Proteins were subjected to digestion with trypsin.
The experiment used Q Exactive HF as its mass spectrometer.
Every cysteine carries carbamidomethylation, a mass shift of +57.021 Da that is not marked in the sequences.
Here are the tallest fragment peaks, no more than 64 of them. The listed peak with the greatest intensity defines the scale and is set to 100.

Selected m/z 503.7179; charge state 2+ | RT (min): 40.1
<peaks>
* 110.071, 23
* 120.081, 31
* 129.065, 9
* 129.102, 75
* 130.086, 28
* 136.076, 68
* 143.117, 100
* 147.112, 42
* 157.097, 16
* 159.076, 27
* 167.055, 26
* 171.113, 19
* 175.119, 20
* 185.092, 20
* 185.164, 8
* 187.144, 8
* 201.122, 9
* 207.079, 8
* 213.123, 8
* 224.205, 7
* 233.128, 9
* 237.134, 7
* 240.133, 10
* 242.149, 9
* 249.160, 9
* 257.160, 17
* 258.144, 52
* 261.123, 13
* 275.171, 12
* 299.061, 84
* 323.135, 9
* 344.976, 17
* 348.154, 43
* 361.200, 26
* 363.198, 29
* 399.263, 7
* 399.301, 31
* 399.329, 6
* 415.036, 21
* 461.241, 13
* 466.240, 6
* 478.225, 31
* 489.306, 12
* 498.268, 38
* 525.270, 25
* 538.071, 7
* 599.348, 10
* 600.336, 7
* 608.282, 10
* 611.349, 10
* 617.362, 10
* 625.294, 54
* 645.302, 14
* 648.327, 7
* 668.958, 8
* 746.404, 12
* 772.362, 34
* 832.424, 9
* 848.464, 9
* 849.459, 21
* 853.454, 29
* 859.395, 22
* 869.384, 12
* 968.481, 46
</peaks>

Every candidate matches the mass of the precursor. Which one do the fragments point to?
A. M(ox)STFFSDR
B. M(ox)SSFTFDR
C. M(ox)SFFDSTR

Chosen: C (M(ox)SFFDSTR).

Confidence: 0.99
Peak identities: immonium F = 120.081, y1 = 175.119, a2 = 207.079, y3 = 363.198, y4 = 478.225, y5 = 625.294, y6 = 772.362, y7 = 859.395
Another precursor seems to contribute: AVSAVLDNQIHVDK [z=3] - y1 = 147.112, b2 = 171.113, b3 = 258.144, y4 = 498.268, y5 = 611.349, y7 = 853.454, y8 = 968.481